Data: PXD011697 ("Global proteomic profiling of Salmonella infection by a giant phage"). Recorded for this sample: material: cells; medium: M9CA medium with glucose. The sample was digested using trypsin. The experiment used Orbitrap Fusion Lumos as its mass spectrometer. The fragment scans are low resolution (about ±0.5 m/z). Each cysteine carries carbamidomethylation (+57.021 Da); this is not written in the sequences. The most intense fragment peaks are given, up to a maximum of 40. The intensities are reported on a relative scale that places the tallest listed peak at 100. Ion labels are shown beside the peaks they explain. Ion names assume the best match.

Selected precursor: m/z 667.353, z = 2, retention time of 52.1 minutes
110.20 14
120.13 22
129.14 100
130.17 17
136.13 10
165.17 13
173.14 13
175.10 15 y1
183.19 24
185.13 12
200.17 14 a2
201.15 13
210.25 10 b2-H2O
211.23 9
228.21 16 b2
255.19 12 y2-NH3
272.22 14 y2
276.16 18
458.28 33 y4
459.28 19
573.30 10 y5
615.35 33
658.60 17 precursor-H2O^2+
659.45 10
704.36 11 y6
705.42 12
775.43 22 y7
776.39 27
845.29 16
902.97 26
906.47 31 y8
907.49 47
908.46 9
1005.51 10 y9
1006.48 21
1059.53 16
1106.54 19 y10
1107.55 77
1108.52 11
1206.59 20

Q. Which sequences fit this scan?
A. KVTVMAMDSVPR
Confidence in the match: 0.99

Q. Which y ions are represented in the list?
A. y1, y2, y4, y5, y6, y7, y8, y9 and y10.

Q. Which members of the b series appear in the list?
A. b2.